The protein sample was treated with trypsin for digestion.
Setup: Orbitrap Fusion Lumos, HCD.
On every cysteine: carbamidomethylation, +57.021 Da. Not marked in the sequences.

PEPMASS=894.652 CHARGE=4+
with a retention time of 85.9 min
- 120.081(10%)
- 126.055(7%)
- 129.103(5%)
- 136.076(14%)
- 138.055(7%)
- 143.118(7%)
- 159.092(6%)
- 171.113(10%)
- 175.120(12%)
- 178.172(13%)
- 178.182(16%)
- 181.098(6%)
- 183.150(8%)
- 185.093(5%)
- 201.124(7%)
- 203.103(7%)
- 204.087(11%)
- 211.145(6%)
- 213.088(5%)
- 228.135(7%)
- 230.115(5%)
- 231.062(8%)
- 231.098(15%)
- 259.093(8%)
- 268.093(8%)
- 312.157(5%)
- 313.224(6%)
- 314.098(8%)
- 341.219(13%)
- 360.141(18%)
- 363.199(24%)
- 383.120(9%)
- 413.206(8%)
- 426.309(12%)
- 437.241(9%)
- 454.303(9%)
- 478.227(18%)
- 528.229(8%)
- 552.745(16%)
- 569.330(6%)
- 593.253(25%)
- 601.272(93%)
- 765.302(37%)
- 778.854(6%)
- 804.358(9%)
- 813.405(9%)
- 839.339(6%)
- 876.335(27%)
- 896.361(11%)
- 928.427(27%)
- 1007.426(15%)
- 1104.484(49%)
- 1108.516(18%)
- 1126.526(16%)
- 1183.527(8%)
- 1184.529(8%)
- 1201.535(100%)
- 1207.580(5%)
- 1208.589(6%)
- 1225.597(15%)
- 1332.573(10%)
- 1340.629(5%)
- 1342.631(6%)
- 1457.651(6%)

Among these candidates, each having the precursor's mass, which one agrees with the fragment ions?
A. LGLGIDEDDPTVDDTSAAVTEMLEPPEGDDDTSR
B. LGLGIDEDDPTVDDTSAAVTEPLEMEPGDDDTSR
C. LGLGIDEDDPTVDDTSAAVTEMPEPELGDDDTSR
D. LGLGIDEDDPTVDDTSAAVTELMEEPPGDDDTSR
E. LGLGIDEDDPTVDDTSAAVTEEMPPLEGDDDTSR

E (LGLGIDEDDPTVDDTSAAVTEEMPPLEGDDDTSR).

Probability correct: 0.99
Peaks accounted for:
ion	m/z
y11	1201.535
y11^2	601.272
y10	1104.484
y7	765.302
b9	928.427
y8-H2O	876.335
y5	593.253
y3	363.199
b11-H2O	1108.516
y4	478.227
int(TEE)	360.141
b11	1126.526
y10^2	552.745
int(TE)	231.098
y9	1007.426
b12	1225.597
b4	341.219
y1	175.120
a5	426.309
b2	171.113
y12	1332.573
b5	454.303
int(PPLE)	437.241
b8	813.405
y11-H2O isotope	1184.529
y11-H2O	1183.527
int(DD)	231.062
int(DPTV)	413.206
int(PTVDD)	528.229
int(PL-CO)	183.150
int(EE)	259.093
int(TE-CO)	203.103
int(GLG)	228.135
a2	143.118
int(TV)	201.124
b12-H2O isotope	1208.589
b6	569.330
a4	313.224
int(PL)	211.145
int(DP-CO)	185.093
b13	1340.629
int(SAA)	230.115
b12-H2O	1207.580
int(DP)	213.088